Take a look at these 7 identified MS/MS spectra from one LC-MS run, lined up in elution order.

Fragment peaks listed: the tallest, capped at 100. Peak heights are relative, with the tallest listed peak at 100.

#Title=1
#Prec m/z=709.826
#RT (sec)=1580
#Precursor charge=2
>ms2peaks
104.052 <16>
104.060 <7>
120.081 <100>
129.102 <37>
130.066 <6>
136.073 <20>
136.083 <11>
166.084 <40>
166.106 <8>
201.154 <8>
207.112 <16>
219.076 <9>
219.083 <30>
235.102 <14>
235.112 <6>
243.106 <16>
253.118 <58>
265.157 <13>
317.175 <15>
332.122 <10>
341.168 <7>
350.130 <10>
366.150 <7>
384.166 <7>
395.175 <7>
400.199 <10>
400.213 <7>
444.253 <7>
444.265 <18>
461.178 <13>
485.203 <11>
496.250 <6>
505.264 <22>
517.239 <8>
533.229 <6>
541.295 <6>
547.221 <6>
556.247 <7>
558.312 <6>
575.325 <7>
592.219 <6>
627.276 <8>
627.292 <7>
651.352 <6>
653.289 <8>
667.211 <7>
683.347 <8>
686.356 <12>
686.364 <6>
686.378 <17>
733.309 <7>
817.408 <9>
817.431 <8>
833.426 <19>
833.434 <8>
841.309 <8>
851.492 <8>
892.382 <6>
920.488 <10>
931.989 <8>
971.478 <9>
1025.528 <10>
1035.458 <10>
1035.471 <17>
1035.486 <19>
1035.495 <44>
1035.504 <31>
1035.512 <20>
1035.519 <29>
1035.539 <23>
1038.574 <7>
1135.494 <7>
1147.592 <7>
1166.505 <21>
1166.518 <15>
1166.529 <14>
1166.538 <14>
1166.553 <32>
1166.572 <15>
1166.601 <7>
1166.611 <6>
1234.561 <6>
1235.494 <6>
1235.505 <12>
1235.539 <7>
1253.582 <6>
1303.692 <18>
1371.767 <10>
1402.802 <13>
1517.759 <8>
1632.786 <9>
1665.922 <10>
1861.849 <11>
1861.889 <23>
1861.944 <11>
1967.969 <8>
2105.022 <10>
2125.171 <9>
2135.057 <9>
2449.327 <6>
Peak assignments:
  166.084 y1 +F
  253.118 y2 +S
  384.166 y3 +M
  733.309 y6 +FSD
  444.265 b4
  558.312 b5 +N
  686.364 b6 +Q
  833.434 b7 +F
  920.488 b8 +S
  1035.495 b9 +D
  1166.529 b10 +M
  1253.582 b11 +S
  627.292 b11^2
  235.112 y2-H2O
  366.150 y3-H2O
  541.295 b5-NH3
  1235.539 b11-H2O
  332.122 int. FSD-H2O
  350.130 int. FSD
  104.052 immonium M
  120.081 immonium F
Candidates:
  KMALNQFSDMSF (prob. 0.99)
Formula: C62H95N15O19S2 | Intensity explained: 29% | Order not fixed by the main ion series: K1-L4

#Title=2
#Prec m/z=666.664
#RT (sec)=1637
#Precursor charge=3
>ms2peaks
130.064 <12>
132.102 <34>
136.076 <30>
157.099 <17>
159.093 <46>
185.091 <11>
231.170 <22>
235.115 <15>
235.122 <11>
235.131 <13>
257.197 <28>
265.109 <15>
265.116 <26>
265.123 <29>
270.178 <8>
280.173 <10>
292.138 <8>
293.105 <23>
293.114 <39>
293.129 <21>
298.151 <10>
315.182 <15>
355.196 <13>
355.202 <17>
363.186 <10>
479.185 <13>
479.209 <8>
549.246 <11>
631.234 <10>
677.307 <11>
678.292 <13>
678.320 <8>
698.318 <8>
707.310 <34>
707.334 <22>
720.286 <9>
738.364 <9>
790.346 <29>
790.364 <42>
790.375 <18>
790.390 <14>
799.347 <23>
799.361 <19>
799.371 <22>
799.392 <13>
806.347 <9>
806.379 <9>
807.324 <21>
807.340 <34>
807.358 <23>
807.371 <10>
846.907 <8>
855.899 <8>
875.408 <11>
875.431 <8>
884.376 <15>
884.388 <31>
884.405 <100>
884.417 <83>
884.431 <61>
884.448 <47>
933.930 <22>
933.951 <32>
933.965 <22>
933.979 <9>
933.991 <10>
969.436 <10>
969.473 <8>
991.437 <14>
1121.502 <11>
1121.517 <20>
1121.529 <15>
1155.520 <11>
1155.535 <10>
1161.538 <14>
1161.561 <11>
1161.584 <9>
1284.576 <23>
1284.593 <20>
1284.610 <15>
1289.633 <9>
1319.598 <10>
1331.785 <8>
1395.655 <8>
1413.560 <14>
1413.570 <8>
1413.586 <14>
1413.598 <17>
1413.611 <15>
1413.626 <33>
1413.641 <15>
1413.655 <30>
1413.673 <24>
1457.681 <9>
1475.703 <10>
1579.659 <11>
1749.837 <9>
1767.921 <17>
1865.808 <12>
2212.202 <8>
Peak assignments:
  132.102 y1 +L
  231.170 y2 +V
  293.114 b2 +YE
  479.185 b3 +W
  969.473 b8
  1155.535 b9 +W
  1284.576 b10 +E
  1413.626 b11 +E
  707.310 b11^2
  799.361 b13^2 +PS
  855.899 b14^2 +L
  884.405 b15^2 +G
  933.951 b16^2 +V
  270.178 y3-H2O
  698.318 b11-H2O^2
  790.346 b13-H2O^2
  846.907 b14-H2O^2
  875.408 b15-H2O^2
  265.116 a2
  292.138 int. PHG
  355.196 int. PSLG
  678.292 int. PHGAWE
  136.076 immonium Y
  159.093 immonium W
Candidates:
  YEWKPHGAWEEPSLGVL (prob. 0.99)
Formula: C95H132N22O26 | Intensity explained: 31% | Order not fixed by the main ion series: Y1-E2, K4-A8, P12-S13

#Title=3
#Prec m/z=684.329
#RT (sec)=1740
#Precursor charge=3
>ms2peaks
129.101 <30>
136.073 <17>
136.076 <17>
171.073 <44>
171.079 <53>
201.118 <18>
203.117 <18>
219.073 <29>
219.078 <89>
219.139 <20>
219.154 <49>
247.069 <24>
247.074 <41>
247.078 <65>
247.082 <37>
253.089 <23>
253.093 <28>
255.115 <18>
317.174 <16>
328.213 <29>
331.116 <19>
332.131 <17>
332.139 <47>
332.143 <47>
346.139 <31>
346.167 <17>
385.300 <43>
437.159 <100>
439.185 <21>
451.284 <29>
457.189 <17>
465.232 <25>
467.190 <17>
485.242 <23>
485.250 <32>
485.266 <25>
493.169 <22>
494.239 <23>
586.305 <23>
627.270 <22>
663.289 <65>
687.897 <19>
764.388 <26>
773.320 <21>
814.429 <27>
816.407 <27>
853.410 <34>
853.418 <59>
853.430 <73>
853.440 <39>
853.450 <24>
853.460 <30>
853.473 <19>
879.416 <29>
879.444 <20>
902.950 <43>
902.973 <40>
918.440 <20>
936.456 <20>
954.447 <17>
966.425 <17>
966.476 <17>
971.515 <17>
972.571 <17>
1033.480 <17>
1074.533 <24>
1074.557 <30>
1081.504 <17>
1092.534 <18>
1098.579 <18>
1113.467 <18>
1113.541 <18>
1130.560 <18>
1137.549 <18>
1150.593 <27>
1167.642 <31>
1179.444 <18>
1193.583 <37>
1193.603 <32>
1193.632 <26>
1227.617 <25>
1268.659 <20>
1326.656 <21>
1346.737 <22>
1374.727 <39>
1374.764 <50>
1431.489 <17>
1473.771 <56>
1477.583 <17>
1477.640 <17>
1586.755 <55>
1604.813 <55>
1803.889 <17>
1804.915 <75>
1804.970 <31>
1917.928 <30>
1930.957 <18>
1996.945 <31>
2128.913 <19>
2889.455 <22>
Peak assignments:
  332.143 y3 +PDT
  764.388 y6 +RYL
  879.416 y7 +D
  1193.603 y9 +WK
  853.418 y13^2
  1804.915 y14 +V
  902.950 y14^2
  247.074 b2 +DM
  346.139 b3 +V
  1917.928 y15-H2O
  219.078 a2
  136.076 immonium Y
Candidates:
  DMVFLDHWKDRYLPDT (prob. 0.90)
Formula: C94H135N23O27S | Intensity explained: 17% | Order not fixed by the main ion series: D1-M2, F4-H7, W8-K9, R11-L13, P14-T16

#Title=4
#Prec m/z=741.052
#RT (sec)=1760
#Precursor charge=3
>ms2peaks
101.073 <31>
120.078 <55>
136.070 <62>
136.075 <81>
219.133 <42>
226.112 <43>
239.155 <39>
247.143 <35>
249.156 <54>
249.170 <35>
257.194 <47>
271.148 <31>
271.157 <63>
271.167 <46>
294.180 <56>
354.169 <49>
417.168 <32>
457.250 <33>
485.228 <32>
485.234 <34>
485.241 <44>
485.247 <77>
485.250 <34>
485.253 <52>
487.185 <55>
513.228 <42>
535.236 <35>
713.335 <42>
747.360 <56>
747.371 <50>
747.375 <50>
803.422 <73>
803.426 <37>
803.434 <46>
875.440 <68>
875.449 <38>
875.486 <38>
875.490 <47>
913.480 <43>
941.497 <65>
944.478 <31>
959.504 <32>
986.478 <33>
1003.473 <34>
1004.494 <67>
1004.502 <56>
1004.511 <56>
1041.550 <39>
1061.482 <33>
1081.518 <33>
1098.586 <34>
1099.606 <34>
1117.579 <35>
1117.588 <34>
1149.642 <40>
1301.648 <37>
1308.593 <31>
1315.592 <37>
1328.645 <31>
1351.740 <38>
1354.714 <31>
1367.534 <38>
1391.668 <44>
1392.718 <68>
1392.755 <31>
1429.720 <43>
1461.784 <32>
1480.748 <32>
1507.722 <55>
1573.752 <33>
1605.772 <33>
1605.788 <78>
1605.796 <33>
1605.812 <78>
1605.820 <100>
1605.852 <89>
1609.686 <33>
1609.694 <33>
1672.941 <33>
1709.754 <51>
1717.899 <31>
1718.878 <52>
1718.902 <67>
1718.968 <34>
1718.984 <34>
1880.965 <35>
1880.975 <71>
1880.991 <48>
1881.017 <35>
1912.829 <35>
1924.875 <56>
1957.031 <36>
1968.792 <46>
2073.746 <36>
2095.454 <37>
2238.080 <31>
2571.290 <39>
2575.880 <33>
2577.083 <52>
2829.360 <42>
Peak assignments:
  747.360 y7
  875.449 y8 +K
  1004.502 y9 +E
  1117.588 y10 +L
  1392.718 y12 +FQ
  1605.820 y15 +GGV
  803.422 y15^2
  1718.902 y16 +L
  941.497 y17^2 +Y
  986.478 y9-H2O
  485.241 b4-H2O
  101.073 immonium Q
  120.078 immonium F
  136.075 immonium Y
Candidates:
  EPIYLGGVFQLEKGDRLSAE (prob. 0.90)
Formula: C100H157N25O32 | Intensity explained: 18% | Order not fixed by the main ion series: E1-I3, G6-V8, F9-Q10, G14-E20

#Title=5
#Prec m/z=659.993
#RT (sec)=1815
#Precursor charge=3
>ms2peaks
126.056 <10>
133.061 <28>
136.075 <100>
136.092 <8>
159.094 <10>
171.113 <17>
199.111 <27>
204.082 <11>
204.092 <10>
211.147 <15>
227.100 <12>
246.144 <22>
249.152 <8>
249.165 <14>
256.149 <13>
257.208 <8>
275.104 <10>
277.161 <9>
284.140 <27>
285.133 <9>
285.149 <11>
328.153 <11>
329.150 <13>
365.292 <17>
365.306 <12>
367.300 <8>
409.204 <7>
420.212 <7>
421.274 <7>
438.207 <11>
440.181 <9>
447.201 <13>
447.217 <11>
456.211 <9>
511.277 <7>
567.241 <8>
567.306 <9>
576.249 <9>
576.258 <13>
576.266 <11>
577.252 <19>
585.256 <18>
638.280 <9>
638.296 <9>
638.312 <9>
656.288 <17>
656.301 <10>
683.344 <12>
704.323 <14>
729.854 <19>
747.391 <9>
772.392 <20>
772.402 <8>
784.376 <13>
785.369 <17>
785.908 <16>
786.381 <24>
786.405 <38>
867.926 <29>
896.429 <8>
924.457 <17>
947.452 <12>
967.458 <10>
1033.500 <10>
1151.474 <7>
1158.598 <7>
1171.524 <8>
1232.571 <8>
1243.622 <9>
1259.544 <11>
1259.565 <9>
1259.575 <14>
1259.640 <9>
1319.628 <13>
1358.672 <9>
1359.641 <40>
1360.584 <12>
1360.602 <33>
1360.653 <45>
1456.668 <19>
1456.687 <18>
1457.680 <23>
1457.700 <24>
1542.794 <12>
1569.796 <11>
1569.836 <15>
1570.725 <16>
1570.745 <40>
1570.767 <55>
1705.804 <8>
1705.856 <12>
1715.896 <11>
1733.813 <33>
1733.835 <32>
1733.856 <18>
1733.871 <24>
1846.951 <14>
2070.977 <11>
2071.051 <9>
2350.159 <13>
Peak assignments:
  133.061 y2 +GG
  246.144 y3 +L
  409.204 y4 +Y
  199.111 b2 +TP
  328.153 b3 +E
  456.211 b5 +GA
  585.256 b6 +E
  656.288 b7 +A
  784.376 b8 +K
  1359.641 b12
  1456.668 b13 +P
  1569.796 b14 +I
  785.369 b14^2
  438.207 b5-H2O
  567.241 b6-H2O
  638.280 b7-H2O
  171.113 a2
  329.150 int. GAEA
  447.201 int. PWY
  576.249 int. PWYE
  786.381 int. PWYEPI
  136.075 immonium Y
  159.094 immonium W
  1360.653 b12+i
  1457.680 b13+i
Candidates:
  TPEGAEAKPWYEPIYLGG (prob. 0.99)
Formula: C93H132N20O28 | Intensity explained: 33% | Order not fixed by the main ion series: T1-P2, G4-A5, P9-E12

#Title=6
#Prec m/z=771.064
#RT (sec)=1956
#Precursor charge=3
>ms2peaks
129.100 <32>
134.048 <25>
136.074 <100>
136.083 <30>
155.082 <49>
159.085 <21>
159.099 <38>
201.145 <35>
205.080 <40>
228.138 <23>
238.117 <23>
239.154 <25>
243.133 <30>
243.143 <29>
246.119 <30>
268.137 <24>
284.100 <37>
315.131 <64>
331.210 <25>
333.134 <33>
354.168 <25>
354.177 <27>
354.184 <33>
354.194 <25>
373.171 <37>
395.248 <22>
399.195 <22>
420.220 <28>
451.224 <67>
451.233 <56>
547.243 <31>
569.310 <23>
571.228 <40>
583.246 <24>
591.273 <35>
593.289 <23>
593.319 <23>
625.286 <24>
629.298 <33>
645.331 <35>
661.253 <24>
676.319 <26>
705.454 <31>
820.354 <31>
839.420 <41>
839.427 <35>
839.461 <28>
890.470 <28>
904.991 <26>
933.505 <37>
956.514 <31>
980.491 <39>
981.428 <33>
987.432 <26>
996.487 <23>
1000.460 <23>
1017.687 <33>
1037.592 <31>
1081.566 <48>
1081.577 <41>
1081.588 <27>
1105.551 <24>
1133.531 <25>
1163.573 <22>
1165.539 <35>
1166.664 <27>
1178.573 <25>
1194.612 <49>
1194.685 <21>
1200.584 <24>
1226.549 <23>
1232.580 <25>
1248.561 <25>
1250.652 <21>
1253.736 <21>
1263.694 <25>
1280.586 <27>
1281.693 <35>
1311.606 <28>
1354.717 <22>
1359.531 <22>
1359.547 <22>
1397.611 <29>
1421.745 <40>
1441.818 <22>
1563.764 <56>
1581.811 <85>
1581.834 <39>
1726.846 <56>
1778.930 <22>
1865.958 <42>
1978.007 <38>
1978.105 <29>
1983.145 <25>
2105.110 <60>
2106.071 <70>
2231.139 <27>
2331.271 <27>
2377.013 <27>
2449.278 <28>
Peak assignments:
  134.048 y1 +D
  205.080 y2 +A
  333.134 y3 +Q
  268.137 b2 +[-17.0265]-QR
  839.427 b7
  420.220 b7^2
  1081.566 b9 +LE
  1194.612 b10 +L
  1281.693 b11 +S
  1581.811 b13 +WN
  904.991 b15^2 +LN
  1865.958 b16 +G
  933.505 b16^2
  315.131 y3-H2O
  354.194 b6-NH3^2
  1263.694 b11-H2O
  1563.764 b13-H2O
  1166.664 a10
  399.195 int. NLNG
Candidates:
  [-17.0265]-QRLKSQDLELSWNLNGLQAD (prob. 0.99)
Formula: C100H159N29O34 | Intensity explained: 22% | Order not fixed by the main ion series: Q1-R2, L3-D7, L8-E9, W12-N13, L14-N15

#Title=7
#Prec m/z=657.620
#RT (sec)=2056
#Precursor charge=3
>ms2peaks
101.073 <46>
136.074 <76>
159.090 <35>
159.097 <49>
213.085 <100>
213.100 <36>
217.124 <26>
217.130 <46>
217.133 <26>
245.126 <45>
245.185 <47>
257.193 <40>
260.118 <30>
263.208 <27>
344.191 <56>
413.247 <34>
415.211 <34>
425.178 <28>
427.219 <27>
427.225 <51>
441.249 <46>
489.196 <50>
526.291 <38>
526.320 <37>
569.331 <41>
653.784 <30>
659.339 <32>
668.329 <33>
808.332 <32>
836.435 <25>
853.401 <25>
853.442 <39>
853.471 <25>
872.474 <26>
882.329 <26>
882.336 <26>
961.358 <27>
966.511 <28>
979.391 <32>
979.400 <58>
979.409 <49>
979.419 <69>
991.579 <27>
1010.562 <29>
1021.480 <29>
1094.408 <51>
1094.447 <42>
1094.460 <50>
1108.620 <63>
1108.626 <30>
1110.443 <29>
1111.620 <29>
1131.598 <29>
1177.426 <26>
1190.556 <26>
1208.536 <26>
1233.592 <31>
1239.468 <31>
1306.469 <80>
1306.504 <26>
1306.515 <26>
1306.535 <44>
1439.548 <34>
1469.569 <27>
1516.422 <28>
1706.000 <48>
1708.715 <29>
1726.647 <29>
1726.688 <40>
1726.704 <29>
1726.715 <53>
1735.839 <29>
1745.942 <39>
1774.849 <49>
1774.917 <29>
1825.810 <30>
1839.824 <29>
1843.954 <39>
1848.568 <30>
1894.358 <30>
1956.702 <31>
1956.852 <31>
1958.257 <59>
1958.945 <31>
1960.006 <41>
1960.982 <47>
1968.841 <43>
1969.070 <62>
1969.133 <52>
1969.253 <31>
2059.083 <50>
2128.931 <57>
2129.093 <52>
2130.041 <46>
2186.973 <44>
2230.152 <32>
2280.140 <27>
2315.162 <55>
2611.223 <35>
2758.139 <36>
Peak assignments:
  245.185 y2 +LL
  213.085 b2 +DP
  489.196 b4 +FE
  979.400 b8
  1306.504 b11 +DPD
  1469.569 b12 +Y
  1726.688 b14 +EQ
  101.073 immonium Q
  136.074 immonium Y
Candidates:
  DPFEKCMQDPDYEQLL (prob. 0.99)
Formula: C86H127N19O30S2 | Intensity explained: 12% | Order not fixed by the main ion series: D1-P2, F3-E4, K5-Q8, D9-D11, E13-Q14

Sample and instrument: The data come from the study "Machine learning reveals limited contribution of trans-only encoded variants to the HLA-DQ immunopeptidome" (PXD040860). Sample origin: Homo sapiens. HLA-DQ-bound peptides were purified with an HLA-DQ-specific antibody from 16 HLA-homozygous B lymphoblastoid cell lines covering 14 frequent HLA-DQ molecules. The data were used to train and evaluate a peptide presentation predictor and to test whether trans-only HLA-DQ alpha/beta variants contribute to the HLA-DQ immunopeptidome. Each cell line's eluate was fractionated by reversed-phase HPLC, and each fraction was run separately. Conditions of this sample: run type: fraction series; strain: IHW09004; material: HLA-homozygous B lymphoblastoid cells; medium: RPMI with 15% fetal bovine serum and sodium pyruvate; extract: HLA-DQ-bound peptides (SPVL3 antibody affinity eluate); fraction: RP-HPLC fraction 24. Proteolytic digestion was not part of the sample preparation. These spectra were measured on TripleTOF 5600.